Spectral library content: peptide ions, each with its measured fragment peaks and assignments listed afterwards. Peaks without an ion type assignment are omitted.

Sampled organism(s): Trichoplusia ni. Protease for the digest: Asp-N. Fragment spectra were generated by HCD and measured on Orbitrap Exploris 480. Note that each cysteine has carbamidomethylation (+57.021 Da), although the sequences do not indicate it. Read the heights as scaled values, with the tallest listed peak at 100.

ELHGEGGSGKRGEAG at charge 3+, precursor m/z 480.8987
147.076 11 y2
159.076 9 internal-GE-28
187.072 9 internal-GE
195.088 9 internal-HG
215.139 47 a2
324.131 6 internal-HGE
362.183 19 b3-18
380.193 14 b3
400.190 100 y13^3
409.711 8 y9^2
437.886 10 y14^3
438.220 27 y10^2
474.895 63 precursor-18^3
489.241 8 y5
493.736 7 y11-18^2
502.741 11 y11^2
531.253 68 y12^2
599.328 10 y6-18
599.782 58 y13^2
674.358 9 y7
875.438 17 y10
1061.501 18 y12
Match confidence: almost certain

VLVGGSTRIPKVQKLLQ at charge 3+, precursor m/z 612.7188
130.050 7 y1-17
147.077 16 y1
185.165 100 a2
213.160 73 b2
260.160 7 y2
501.338 6 y4
542.001 7 y15^3
629.398 6 y5
694.461 3 internal-PKVQKL
728.468 3 y6
734.454 10 y13^2
753.960 4 y14-18^2
754.454 9 y14-17^2
762.965 86 y14^2
803.495 4 y15-18^2
803.991 8 y15-17^2
812.500 76 y15^2
869.041 11 y16^2
953.614 6 y8
1108.678 3 b11
Match confidence: almost certain

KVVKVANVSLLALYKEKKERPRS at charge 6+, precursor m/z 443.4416
136.076 31 imm. Y
157.134 28 internal-LA-28
173.129 8 internal-SL-28
185.129 14 internal-LA
186.087 4 internal-AN
201.124 5 internal-SL
258.157 5 y4^2
292.167 5 internal-YK
298.215 4 internal-LLA
327.240 9 b3
386.564 6 y9^3
419.778 8 b8^2
440.918 36 y10^3
450.774 12 y7^2
454.290 12 b9-18^2
454.784 10 b9-17^2
463.297 7 b9^2
478.612 39 y11^3
502.291 100 y12^3
519.839 5 b10^2
539.989 22 y13^3
540.320 27 y13^3 isotope
554.401 5 b5
570.831 8 y9-17^2
577.681 11 y14^3
579.342 56 y9^2
652.360 10 y10-17^2
660.873 62 y10^2
717.409 20 y11^2
752.935 18 y12^2
Match confidence: almost certain